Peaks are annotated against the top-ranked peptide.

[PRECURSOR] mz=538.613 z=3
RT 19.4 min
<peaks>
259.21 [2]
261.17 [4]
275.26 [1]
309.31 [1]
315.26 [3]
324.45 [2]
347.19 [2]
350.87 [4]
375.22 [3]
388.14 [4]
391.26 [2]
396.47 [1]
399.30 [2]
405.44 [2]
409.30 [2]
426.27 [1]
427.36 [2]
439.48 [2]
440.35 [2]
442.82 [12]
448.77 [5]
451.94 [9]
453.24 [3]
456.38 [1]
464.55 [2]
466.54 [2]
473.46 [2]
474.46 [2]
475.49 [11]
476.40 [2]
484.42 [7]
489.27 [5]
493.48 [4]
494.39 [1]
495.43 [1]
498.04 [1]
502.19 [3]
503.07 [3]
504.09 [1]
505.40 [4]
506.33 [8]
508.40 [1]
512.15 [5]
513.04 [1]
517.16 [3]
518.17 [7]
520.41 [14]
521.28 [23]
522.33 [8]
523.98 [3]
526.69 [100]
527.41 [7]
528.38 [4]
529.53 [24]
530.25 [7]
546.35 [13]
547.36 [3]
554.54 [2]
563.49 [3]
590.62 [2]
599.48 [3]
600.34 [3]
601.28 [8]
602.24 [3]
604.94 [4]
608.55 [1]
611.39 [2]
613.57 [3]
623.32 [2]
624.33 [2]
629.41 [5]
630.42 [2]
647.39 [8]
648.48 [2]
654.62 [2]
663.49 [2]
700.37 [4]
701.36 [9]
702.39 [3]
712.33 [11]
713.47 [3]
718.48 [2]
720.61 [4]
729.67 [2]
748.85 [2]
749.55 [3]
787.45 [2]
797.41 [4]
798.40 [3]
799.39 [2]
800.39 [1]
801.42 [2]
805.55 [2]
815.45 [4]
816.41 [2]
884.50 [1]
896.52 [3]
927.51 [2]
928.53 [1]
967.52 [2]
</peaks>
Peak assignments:
- y3 +VNR, 388.14
- y4 +T, 489.27
- y5 +G, 546.35
- y6 +T, 647.39
- y9(2+) +PSA, 451.94
- b6, 611.39
- b7 +T, 712.33
- b9 +PS, 896.52
- b10 +A, 967.52
- y7-H2O, 700.37
- y7-NH3, 701.36
- b10-H2O(2+), 475.49
- b11-NH3(2+), 526.69
- y9-H2O(2+) or y13-H2O(3+), 442.82
- y5+i, 547.36
- y6+i, 648.48
- y7-NH3+i, 702.39
- b7+i, 713.47
Putative peptide: VGNKPDTPSATGTVNR, almost certain
PTMs: none; Cleavages seen: 7 of 15; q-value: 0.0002; Protein's organism: Clostridioides difficile; Order not shown by the fragments: V1-D6, P8-S9, V14-R16

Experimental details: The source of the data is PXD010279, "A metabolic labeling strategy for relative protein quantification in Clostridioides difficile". The material is from Clostridioides difficile 630. The sample: strain: 630Δerm; material: cells; extract: cytosolic protein fraction; medium: brain heart infusion (BHI) complex medium; time: late exponential phase; internal standard: 15N-labelled cells grown on 15N-CDCM. The proteins underwent trypsin digestion. Instrument: LTQ Orbitrap Velos; fragmentation: CID. Low-resolution MS/MS; allow 0.5 m/z on fragment masses.